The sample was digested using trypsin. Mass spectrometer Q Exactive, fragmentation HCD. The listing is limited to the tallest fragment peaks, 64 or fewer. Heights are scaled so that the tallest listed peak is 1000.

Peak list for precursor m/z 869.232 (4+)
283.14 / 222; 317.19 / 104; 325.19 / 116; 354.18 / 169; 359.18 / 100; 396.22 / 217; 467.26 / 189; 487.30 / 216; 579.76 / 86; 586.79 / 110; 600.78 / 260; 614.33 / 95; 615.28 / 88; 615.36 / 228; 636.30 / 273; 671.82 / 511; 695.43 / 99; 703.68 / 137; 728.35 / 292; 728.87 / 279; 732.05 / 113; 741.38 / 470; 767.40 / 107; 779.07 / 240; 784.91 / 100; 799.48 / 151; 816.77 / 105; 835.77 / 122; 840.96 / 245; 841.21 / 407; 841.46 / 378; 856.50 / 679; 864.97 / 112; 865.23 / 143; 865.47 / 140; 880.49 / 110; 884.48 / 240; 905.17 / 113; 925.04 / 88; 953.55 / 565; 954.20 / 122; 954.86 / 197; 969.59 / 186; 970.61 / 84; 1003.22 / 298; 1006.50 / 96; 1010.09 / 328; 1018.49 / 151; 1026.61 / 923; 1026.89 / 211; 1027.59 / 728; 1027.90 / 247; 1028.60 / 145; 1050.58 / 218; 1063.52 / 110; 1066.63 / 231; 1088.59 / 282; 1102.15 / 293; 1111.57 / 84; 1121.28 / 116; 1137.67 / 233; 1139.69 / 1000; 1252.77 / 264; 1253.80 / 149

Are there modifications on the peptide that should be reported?
No.

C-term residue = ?
R, that is, arginine.

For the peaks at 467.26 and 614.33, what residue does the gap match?
Spacing 147.07 -> phenylalanine (F), residue mass 147.07.

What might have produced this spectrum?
{"LPNAAFFGGMGHAALLGTTSLGHIIGIGAIQGLAAR": "secure"}

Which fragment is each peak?
| m/z | ion |
|---|---|
| 283.14 | internal-PNA |
| 317.19 | y3 |
| 325.19 | b3 |
| 354.18 | internal-PNAA |
| 396.22 | b4 |
| 467.26 | b5 |
| 487.30 | y5 |
| 600.78 | b12(2+) |
| 614.33 | b6 |
| 615.36 | y6 |
| 636.30 | b13(2+) |
| 671.82 | b14(2+) |
| 695.43 | y14(2+) |
| 741.38 | b23(3+) |
| 779.07 | b24(3+) |
| 784.91 | b16(2+) |
| 799.48 | y8 |
| 816.77 | b25(3+) |
| 835.77 | b26(3+) |
| 840.96 | y35(4+) |
| 841.21 | y35(4+)+i |
| 841.46 | y35(4+)+2i |
| 856.50 | y9 |
| 864.97 | prec-NH3(4+) |
| 905.17 | y29(3+) |
| 925.04 | y19(2+) |
| 953.55 | y20(2+) |
| 954.20 | y30(3+) |
| 969.59 | y10 |
| 1003.22 | y31(3+) |
| 1010.09 | y21(2+) |
| 1026.61 | y11 |
| 1026.89 | y32(3+) |
| 1050.58 | y33(3+) |
| 1066.63 | y22(2+) |
| 1088.59 | y34(3+) |
| 1102.15 | y23(2+) |
| 1111.57 | b23(2+) |
| 1137.67 | y24(2+) |
| 1139.69 | y12 |
| 1252.77 | y13 |